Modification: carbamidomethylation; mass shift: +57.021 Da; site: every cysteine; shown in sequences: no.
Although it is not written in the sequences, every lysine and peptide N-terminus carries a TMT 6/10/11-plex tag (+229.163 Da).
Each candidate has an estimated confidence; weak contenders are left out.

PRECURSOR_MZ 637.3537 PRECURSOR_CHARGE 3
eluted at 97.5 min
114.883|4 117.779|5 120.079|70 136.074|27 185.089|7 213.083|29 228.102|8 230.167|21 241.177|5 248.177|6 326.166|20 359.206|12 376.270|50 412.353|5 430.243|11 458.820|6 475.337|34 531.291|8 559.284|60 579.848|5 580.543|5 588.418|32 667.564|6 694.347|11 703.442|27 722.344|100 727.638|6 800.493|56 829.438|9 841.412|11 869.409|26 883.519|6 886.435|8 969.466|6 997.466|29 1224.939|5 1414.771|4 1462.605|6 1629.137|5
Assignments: {"y1 +K": 376.270, "y2 +V": 475.337, "y3 +L": 588.418, "y4 +D": 703.442, "y5 +P": 800.493, "b1 +E": 359.206, "b2 +A": 430.243, "b3 +E": 559.284, "b4 +Y": 722.344, "b5 +F": 869.409, "b6 +Q": 997.466, "a3": 531.291, "a4": 694.347, "a5": 841.412, "a6": 969.466, "int. PD-28": 185.089, "int. PD": 213.083, "int. LPD": 326.166, "immonium F": 120.079, "immonium Y": 136.074, "tag ion": 230.167}
Interpretation: EAEYFQLPDLVK
Posterior probability: 0.99
Could also be: none
Modified residues: only the fixed ones | Molecular formula: C84[13C]8H142N16[15N]2O25 | Theoretical neutral mass: 1909.0603 Da | Measured neutral mass: 1909.039 Da | Residues whose order the peaks leave open: none

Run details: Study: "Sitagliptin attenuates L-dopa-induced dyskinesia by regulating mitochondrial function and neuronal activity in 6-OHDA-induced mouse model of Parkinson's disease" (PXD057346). The sample under study is from Mus musculus. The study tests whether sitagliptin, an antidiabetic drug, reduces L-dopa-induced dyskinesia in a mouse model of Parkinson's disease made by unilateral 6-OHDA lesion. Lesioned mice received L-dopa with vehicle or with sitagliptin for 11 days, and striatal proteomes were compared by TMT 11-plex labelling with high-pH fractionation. Sample conditions: run type: fraction series; material: striatum; mixed conditions: vehicle + L-dopa and sitagliptin + L-dopa; fraction: fraction 01. The proteins underwent trypsin digestion. The instrument was Orbitrap Exploris 240, and the fragmentation method was HCD.